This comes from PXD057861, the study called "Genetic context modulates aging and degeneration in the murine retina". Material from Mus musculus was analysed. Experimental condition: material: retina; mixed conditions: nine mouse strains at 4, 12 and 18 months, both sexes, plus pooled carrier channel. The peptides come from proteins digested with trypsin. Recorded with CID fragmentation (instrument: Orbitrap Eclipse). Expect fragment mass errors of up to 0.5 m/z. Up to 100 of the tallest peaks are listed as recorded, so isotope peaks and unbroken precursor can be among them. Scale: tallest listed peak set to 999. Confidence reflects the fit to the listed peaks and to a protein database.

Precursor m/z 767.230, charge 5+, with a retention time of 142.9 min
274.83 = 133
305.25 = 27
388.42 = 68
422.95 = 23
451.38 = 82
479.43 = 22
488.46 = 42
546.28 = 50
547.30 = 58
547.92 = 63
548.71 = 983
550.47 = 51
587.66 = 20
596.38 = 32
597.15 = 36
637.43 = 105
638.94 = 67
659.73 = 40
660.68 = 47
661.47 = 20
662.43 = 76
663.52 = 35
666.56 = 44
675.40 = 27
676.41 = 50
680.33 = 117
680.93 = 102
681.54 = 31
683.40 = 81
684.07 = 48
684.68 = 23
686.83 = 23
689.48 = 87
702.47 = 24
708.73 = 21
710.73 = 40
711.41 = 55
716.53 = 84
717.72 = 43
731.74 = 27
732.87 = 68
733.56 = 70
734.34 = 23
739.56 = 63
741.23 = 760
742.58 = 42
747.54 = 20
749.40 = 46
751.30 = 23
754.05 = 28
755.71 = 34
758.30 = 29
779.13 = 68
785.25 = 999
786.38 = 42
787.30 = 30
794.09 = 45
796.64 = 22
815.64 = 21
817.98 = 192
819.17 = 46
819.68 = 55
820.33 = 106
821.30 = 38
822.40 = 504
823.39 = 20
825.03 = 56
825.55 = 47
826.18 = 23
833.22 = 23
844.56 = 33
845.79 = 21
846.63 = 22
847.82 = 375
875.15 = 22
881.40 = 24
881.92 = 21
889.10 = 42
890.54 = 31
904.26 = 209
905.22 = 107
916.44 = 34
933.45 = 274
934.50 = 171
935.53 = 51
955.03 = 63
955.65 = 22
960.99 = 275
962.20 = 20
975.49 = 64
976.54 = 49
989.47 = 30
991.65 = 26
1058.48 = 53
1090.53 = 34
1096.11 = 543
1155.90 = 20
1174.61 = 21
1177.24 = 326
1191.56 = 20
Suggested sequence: (tmtpro)-EEVVTIDTWMQGLLK(tmtpro)PTC(cam)LYGQLPK(tmtpro) [very high]
Modifications: a TMTpro tag on the N-terminus, a TMTpro tag on K15, carbamidomethylation on C18 and a TMTpro tag on K25
Calculated mass: 3831.1136 Da
Bonds covered: 10 of 24
Explained peaks: 451.38 y1, 548.71 y2, 274.83 y2++, 846.63 y5, 741.23 y10++, 662.43 b3, 1191.56 b8, 689.48 b9++, 847.82 b12++, 904.26 b13++, 960.99 b14++, 663.52 b3 13C